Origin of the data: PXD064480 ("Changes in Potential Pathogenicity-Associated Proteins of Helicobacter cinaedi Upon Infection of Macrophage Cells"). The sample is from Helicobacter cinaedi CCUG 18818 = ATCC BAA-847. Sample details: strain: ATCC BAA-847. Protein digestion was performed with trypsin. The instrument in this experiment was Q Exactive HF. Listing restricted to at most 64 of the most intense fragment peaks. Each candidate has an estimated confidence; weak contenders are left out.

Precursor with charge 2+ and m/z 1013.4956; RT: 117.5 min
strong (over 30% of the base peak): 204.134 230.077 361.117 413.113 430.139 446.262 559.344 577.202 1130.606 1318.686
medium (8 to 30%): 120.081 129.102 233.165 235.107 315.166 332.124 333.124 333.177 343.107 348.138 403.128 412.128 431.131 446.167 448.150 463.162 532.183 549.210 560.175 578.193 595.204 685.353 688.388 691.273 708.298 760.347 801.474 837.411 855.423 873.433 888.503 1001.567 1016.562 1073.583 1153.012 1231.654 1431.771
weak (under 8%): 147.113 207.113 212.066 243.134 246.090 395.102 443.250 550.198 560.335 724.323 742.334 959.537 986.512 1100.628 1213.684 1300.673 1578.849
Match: DNMSFISTGGGASLELLEGK (99%)
Modified residues: none; Elemental formula: C86H140N22O32S; Precursor error: +2.1 ppm; Precursor neutral mass: 2024.977 Da
Annotation:
230.077,b2
1318.686,y14
430.139,b4-H2O
1130.606,y12
559.344,y5
204.134,y2
577.202,b5-H2O
446.262,y4
361.117,b3
1231.654,y13
333.177,y3
315.166,y3-H2O
688.388,y6
1431.771,y15
448.150,b4
888.503,y8
1073.583,y11
578.193,b5-NH3
120.081,immonium F
235.107,internal SF
1016.562,y10
333.124,a3
801.474,y7
708.298,b6
129.102,y1-H2O
691.273,b6-NH3
343.107,b3-H2O
212.066,b2-H2O
147.113,y1
1300.673,y14-H2O
243.134,internal LE
246.090,internal NM
207.113,internal SF-CO
1578.849,y16
959.537,y9
443.250,internal SLEL